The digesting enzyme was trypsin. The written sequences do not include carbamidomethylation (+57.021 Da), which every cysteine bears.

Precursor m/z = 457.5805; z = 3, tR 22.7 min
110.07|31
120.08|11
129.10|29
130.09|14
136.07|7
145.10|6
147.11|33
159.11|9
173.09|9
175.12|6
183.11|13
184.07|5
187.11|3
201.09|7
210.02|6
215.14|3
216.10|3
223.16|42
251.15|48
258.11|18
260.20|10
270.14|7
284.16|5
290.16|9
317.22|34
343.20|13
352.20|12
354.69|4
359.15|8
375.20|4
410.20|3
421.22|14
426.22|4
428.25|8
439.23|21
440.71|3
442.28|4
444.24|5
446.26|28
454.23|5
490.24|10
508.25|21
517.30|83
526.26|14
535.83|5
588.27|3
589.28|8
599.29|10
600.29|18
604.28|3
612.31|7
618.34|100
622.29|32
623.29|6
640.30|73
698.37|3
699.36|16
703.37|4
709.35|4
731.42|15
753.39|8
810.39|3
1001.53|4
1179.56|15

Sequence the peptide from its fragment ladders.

Neutral precursor mass: 1369.720 Da, from m/z 457.5805 at charge 3+.

y series, C-terminal residue first, counted from water plus a proton (19.018):
y1 147.11: +128.09 = K
y2 260.20: +113.09 = L/I
y3 317.22: +57.02 = G
y4 446.26: +129.04 = E
y5 517.30: +71.04 = A
y6 618.34: +101.04 = T
y7 731.42: +113.08 = L/I
Intact peptide (MH+) less the final y ion: 639.31 = a gap that this step does not resolve

In the b series, reading runs from the N-terminus and begins at a proton (1.007):
b2 251.15: +250.14 = a gap (could be H + L/I, in either order)
b3 352.20: +101.05 = T
b4 439.23: +87.03 = S
b5 526.26: +87.03 = S
b6 640.30: +114.04 = N
b7 753.39: +113.09 = L/I

These steps get as far as [250.14]TSSNLTAEGLK, leaving the gaps open. L = Leu or Ile.

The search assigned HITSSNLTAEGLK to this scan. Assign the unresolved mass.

HI accounts for the 250.14 gap (calc. 250.143).
Total: 1369.720 Da calculated, 1369.720 Da from the precursor.

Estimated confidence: very strong
Peak assignments:
110.07	imm(H)
129.10	y1-H2O
130.09	y1-NH3
145.10	internal TA-CO
147.11	y1
159.11	y3 2+
173.09	internal TA
201.09	internal AE
215.14	internal IT
223.16	a2
251.15	b2
258.11	internal AEG
260.20	y2
317.22	y3
352.20	b3
359.15	internal TAEG
421.22	b4-H2O
428.25	y4-H2O
439.23	b4
446.26	y4
508.25	b5-H2O
517.30	y5
526.26	b5
612.31	a6
618.34	y6
622.29	b6-H2O
640.30	b6
731.42	y7
753.39	b7
1001.53	y10-H2O